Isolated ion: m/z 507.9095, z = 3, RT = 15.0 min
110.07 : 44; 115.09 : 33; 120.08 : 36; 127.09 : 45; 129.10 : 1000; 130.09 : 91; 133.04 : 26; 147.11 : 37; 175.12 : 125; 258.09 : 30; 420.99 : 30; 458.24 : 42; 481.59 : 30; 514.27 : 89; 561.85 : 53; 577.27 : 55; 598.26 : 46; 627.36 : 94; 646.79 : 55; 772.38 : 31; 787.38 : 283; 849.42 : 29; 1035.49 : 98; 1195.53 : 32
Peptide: KTPC[+57.0215]GEGSKTWDR
Chance of being right: 99%
Modifications: carbamidomethylation on C4
Explained intensity: 19%
Backbone bonds with an ion: 6 of 12
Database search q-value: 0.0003
Organism: Dreissena polymorpha
Neutral mass: 1520.707 Da
Explained peaks: 133.04 (imm C(cam)) | 175.12 (y1+) | 577.27 (y4+) | 598.26 (y10++) | 646.79 (y11++) | 849.42 (y7+) | 1035.49 (y9+) | 1195.53 (y10+)

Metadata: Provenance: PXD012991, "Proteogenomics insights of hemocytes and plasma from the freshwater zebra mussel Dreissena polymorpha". Taxonomy: Dreissena polymorpha. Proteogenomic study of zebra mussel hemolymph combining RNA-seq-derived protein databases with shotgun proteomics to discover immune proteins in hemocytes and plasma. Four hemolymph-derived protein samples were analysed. Protease: trypsin. Acquisition was done on Q Exactive.